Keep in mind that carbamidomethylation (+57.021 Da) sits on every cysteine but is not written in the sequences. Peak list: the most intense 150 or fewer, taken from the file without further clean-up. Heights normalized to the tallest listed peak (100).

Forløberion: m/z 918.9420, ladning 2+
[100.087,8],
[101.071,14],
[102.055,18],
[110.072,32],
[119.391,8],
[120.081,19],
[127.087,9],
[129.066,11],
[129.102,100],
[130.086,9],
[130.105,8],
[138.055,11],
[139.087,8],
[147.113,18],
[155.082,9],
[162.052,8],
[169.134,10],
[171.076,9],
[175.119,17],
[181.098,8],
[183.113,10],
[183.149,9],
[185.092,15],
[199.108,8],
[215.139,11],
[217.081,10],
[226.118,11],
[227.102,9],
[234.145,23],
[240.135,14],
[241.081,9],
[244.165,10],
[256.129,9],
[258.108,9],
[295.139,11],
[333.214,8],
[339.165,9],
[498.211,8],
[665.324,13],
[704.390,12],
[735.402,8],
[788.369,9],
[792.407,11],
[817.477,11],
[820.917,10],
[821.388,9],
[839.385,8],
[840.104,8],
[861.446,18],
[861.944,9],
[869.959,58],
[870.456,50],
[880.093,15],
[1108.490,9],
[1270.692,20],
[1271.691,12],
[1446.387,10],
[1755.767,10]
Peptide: no reliable match

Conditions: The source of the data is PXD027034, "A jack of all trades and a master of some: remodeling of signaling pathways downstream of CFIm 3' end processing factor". The origin of the sample is Homo sapiens. Conditions of this sample: material: cultured cells (cell line). Data acquired on Q Exactive HF.